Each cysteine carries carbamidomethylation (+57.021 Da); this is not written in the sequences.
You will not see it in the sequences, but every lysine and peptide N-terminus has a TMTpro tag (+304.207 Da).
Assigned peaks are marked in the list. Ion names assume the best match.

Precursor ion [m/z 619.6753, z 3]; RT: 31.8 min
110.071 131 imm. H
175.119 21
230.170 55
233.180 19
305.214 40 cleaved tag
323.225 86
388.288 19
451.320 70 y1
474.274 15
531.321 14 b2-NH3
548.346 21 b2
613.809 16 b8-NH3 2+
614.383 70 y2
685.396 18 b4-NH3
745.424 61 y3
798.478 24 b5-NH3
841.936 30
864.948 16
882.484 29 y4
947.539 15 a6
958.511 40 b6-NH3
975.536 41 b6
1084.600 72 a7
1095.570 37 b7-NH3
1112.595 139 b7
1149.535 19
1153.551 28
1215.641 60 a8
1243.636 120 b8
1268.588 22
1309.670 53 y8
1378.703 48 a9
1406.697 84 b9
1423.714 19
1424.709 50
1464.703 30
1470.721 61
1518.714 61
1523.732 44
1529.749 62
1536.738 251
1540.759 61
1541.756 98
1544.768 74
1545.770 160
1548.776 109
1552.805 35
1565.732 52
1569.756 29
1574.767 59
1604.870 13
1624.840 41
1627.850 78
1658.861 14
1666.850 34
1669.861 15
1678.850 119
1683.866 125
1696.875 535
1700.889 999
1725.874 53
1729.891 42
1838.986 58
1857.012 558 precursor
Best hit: SRPGLCHMYK
Confidence: 99%
Mods: only the fixed ones
Molecular formula: C69[13C]14H135N19[15N]4O20S2
Intensity explained: 32%
Bond coverage: 5 of 9
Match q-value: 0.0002
Protein match: Myelin basic protein (Mbp, P02688)
Location: 76-85
Organism: Rattus norvegicus
Neutral mass: 1856.004 Da
Order taken from the database: S1-R2, P3-C6

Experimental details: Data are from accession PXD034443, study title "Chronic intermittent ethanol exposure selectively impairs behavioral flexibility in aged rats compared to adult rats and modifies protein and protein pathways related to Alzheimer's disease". Sample from Rattus norvegicus. Sample details: material: hippocampus; time: young adult (8 weeks old at start); tmt mix: ethanol gavage and water gavage rats; fraction: 14. Proteins were cut into peptides with trypsin. Spectra were acquired on Q Exactive HF.